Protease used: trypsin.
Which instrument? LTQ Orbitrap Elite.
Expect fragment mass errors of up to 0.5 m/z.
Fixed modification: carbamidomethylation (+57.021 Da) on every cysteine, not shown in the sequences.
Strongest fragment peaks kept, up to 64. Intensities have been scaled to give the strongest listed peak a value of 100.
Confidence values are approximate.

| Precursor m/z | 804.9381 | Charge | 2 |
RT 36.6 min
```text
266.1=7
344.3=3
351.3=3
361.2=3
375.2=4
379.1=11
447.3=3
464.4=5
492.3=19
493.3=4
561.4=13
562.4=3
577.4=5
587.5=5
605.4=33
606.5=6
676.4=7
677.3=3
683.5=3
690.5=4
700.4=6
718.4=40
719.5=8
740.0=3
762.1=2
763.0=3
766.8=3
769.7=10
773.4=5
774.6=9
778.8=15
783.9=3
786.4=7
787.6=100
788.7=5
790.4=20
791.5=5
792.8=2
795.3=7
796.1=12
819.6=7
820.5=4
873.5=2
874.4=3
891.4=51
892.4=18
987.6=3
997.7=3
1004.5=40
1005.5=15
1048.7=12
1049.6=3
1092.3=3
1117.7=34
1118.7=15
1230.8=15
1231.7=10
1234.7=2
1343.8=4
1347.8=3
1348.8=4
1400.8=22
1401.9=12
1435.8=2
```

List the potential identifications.
AHGLLLLTNDGELSR
Confidence: secure, 99%

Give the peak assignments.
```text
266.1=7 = b(3)
344.3=3 = unknown
351.3=3 = a(4)
361.2=3 = b(4)-H2O
375.2=4 = y(3)
379.1=11 = b(4)
447.3=3 = unknown
464.4=5 = a(5)
492.3=19 = b(5)
493.3=4 = b(5) 13C
561.4=13 = y(5)
562.4=3 = y(5) 13C
577.4=5 = a(6)
587.5=5 = b(6)-H2O
605.4=33 = b(6)
606.5=6 = b(6) 13C
676.4=7 = y(6)
677.3=3 = y(6) 13C
683.5=3 = unknown
690.5=4 = a(7)
700.4=6 = b(7)-H2O
718.4=40 = b(7)
719.5=8 = b(7) 13C
740.0=3 = unknown
762.1=2 = unknown
763.0=3 = unknown
766.8=3 = unknown
769.7=10 = y(14)++
773.4=5 = y(7)-NH3
774.6=9 = unknown
778.8=15 = unknown
783.9=3 = unknown
786.4=7 = unknown
787.6=100 = unknown
788.7=5 = unknown
790.4=20 = y(7)
791.5=5 = unknown
792.8=2 = unknown
795.3=7 = unknown
796.1=12 = p-H2O++
819.6=7 = b(8)
820.5=4 = b(8) 13C
873.5=2 = y(8)-H2O
874.4=3 = y(8)-NH3
891.4=51 = y(8)
892.4=18 = y(8) 13C
987.6=3 = y(9)-NH3
997.7=3 = unknown
1004.5=40 = y(9)
1005.5=15 = y(9) 13C
1048.7=12 = b(10)
1049.6=3 = b(10) 13C
1092.3=3 = unknown
1117.7=34 = y(10)
1118.7=15 = y(10) 13C
1230.8=15 = y(11)
1231.7=10 = y(11) 13C
1234.7=2 = b(12)
1343.8=4 = y(12)
1347.8=3 = b(13)
1348.8=4 = unknown
1400.8=22 = y(13)
1401.9=12 = y(13) 13C
1435.8=2 = unknown
```